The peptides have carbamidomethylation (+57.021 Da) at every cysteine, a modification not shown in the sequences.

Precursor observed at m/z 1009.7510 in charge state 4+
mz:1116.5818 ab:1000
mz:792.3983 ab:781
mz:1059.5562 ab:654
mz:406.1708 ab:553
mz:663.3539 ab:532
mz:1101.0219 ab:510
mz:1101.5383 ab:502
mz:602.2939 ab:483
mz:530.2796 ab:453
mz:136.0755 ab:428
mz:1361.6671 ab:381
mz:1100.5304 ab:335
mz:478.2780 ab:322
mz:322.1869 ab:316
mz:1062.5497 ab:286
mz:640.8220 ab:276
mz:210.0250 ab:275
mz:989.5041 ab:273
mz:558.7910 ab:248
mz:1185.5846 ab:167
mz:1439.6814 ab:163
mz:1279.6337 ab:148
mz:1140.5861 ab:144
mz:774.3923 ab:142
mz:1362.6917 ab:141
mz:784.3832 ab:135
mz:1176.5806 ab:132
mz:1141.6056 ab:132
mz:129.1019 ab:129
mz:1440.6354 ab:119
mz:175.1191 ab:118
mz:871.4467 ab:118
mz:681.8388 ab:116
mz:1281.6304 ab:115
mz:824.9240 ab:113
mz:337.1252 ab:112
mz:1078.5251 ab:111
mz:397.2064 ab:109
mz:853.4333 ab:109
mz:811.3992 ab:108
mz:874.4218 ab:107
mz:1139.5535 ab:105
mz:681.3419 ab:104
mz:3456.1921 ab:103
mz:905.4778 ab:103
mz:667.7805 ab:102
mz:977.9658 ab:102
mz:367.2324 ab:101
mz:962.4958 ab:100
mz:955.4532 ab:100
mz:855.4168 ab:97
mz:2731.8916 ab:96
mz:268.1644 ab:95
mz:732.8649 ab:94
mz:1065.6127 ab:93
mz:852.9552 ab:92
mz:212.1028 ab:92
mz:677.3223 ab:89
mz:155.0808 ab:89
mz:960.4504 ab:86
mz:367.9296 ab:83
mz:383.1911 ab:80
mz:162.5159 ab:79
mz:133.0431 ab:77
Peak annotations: 175.1191 (y1 +R), 322.1869 (y2 +F), 478.2780 (y4 +GV), 663.3539 (y6 +GQ), 792.3983 (y7 +E), 905.4778 (y8 +I), 962.4958 (y9 +G), 1059.5562 (y10 +P), 530.2796 (y10²⁺), 1116.5818 (y11 +G), 558.7910 (y11²⁺), 1279.6337 (y12 +Y), 1439.6814 (y13 +C), 784.3832 (y14²⁺ +Q), 406.1708 (b4), 602.2939 (b6 +PV), 960.4504 (b9 +PNF), 871.4467 (b16²⁺), 1062.5497 (b20²⁺), 774.3923 (y7-H2O), 681.3419 (b7-H2O), 1176.5806 (b23-NH3²⁺), 155.0808 (int GP), 212.1028 (int PN), 268.1644 (int PAV), 383.1911 (int PAVD), 397.2064 (int VEPA), 133.0431 (imm C(cam)), 136.0755 (imm Y)
Top candidate: YGGQPVPNFPSKLQVEPAVDTSGVQCYGPGIEGQGVFR via the M+1 peak
How sure: 0.90
Modifications: only the fixed ones; Explained intensity: 59%; Bond coverage: 17 of 37; Source protein: Filamin-A (FLNA, P21333); Species: Homo sapiens; Observed mass: 4034.975 Da (M+1 peak)

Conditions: Organism: Homo sapiens. Conditions of this sample: material: UPS1 protein standard spike-in; dose: 300 fmol UPS1; method: Q Exactive shotgun LC-MS/MS. Protease used: trypsin. MS/MS fragmentation: HCD.